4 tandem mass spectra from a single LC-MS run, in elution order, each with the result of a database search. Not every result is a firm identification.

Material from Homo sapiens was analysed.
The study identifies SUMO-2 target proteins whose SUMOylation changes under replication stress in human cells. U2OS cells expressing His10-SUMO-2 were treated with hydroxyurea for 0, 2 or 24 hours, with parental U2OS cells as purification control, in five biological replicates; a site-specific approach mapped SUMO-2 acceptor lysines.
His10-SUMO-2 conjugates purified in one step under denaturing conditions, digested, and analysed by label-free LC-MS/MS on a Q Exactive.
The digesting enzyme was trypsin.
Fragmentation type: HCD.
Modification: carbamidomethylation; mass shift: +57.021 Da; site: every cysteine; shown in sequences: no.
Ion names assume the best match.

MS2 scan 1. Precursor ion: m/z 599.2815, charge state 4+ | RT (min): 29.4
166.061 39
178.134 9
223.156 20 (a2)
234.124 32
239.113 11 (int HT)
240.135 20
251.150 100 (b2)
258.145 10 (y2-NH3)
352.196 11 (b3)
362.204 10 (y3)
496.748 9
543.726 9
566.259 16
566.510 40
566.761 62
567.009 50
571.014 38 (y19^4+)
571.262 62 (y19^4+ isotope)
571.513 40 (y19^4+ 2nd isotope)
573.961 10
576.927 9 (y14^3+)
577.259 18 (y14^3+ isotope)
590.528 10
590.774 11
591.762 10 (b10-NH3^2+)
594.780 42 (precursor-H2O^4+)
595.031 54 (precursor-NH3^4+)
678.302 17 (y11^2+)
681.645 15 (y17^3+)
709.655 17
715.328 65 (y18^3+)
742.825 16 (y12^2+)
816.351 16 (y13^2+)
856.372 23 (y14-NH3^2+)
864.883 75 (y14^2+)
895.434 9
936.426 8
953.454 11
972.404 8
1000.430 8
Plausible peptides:
- IHTGEKPFECNQCGRAFSQK, probability 0.90
Cleavages seen: 8 of 19; Source protein: Zinc finger protein 260 (ZNF260, Q3ZCT1); Location: 157-176

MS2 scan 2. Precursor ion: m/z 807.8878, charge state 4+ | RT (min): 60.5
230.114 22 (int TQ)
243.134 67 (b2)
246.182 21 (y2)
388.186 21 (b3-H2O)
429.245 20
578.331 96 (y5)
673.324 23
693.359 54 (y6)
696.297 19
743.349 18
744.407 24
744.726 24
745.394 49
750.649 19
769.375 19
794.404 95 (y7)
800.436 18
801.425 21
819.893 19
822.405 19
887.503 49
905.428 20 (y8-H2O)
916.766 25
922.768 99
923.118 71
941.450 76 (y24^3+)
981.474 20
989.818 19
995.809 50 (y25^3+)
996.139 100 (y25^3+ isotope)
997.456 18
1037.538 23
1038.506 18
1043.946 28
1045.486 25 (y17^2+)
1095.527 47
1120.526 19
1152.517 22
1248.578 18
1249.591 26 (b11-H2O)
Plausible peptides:
- ELYGPDNHLVEWHRMPTTQETDGFQVK as its M+1 isotope, probability 0.85
Cleavages seen: 7 of 26; Source protein: SWI/SNF-related matrix-associated actin-dependent regulator of chromatin subfamily D member 2 (SMARCD2, Q92925); Location: 263-289

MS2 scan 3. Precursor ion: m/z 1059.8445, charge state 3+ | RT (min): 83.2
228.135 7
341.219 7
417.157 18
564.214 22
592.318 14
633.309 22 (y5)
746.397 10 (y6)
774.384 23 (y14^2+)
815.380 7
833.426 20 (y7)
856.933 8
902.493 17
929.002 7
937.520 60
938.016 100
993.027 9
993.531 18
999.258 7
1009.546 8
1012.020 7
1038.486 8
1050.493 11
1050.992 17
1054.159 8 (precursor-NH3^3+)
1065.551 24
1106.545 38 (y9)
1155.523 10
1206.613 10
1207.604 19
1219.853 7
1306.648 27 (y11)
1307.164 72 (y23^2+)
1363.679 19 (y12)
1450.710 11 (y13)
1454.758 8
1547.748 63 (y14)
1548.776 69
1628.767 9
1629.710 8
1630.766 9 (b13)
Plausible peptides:
- CKFEPPLFHPN[Deamidated]VYPSGTVCLSILEEDK, probability 0.90
Cleavages seen: 9 of 26; Source protein: SUMO-conjugating enzyme UBC9 (UBE2I, P63279); Location: 75-101

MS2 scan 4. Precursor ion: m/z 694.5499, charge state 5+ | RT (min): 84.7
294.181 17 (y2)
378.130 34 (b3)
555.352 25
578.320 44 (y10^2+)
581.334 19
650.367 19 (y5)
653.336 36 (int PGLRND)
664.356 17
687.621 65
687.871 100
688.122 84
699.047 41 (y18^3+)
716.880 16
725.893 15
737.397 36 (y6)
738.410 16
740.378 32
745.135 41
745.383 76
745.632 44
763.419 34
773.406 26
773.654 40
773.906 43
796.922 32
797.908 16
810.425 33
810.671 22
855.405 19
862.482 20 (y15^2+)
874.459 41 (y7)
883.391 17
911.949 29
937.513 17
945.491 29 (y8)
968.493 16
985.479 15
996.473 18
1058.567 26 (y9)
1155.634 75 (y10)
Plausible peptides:
- DDFLDDPGLRNDTRNMPVQLPLAHSGWLFK as its M+1 isotope, probability 0.75
- DDFLDDPGLRNDTRN[Deamidated]MPVQLPLAHSGWLFK, probability 0.05
- DDFLDDPGLRN[Deamidated]DTRNMPVQLPLAHSGWLFK, probability 0.05
Source protein: DNA-directed RNA polymerase III subunit RPC4 (POLR3D, P05423); Location: 161-190